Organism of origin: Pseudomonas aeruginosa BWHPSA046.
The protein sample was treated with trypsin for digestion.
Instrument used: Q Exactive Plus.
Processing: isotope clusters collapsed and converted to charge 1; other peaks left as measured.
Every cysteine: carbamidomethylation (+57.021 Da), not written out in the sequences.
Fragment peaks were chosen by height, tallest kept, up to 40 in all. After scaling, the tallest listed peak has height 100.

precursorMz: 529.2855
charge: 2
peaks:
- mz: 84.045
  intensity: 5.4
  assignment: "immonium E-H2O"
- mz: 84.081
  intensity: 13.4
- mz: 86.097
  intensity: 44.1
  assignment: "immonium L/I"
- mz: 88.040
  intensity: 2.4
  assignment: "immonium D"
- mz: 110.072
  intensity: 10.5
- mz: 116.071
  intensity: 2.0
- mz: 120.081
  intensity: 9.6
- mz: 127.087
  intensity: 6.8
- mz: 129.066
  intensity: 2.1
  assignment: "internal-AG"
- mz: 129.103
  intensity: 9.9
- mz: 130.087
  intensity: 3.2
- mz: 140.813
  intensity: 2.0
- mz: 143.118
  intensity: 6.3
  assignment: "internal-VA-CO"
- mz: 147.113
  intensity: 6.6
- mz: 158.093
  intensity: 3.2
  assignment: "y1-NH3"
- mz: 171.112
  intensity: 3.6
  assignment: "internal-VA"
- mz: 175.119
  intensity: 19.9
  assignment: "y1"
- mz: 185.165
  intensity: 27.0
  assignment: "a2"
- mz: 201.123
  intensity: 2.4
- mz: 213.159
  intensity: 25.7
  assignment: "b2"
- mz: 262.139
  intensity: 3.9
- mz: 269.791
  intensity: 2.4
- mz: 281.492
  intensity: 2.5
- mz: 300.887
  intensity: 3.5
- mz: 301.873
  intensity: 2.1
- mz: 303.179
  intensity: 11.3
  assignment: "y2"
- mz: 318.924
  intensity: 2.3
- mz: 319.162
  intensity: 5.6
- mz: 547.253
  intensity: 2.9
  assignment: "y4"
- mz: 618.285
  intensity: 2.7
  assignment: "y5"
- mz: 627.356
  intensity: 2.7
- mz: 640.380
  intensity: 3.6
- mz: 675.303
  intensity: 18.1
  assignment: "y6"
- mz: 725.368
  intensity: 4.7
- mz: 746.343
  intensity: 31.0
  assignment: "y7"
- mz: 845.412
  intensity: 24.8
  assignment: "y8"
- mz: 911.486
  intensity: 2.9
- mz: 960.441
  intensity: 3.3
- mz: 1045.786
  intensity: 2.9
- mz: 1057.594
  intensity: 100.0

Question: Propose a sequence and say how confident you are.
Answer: LVVAGAEDQR (0.99)